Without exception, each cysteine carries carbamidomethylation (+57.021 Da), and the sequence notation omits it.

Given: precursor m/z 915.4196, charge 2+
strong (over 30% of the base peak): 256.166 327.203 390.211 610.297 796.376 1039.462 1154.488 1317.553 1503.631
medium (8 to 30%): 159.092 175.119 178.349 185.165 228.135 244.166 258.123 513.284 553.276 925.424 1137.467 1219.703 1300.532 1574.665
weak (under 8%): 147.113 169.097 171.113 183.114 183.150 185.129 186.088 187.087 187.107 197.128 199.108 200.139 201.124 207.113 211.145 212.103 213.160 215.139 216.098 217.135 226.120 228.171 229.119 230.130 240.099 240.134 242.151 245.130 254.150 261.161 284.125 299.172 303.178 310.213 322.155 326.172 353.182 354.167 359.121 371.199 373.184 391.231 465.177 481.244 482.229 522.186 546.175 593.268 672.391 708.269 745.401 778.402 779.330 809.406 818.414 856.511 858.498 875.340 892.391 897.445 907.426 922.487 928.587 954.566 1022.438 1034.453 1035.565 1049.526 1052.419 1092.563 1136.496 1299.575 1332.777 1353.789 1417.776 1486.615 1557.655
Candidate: (+43.01)-VIAWYDNEWGYSQR
Confidence: 0.85
Modifications: carbamylation on the N-terminus
Calculated monoisotopic mass: 1828.8169 Da
Neutral mass: 1828.825 Da
Ion assignments:
- immonium W, 159.092
- y1, 175.119
- internal IA, 185.129
- internal SQ, 216.098
- a2, 228.171
- internal AW-28, 230.130
- b2, 256.166
- internal AW, 258.123
- y2, 303.178
- b3, 327.203
- internal DNE, 359.121
- y3-17, 373.184
- y3, 390.211
- internal WYD, 465.177
- b4, 513.284
- internal YDNE, 522.186
- y4, 553.276
- y5-17, 593.268
- y5, 610.297
- y12-17^2+, 779.330
- y6, 796.376
- y7, 925.424
- y8-17, 1022.438
- b8, 1034.453
- y8, 1039.462
- y9-17, 1137.467
- y9, 1154.488
- y10-17, 1300.532
- y10, 1317.553
- y11-17, 1486.615
- y11, 1503.631
- y12-17, 1557.655
- y12, 1574.665

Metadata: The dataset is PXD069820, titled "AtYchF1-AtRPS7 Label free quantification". Species: Arabidopsis thaliana. Sample conditions: material: whole seedlings; time: 11 days old. Protease used: trypsin. Acquisition: HCD on Orbitrap Fusion Lumos.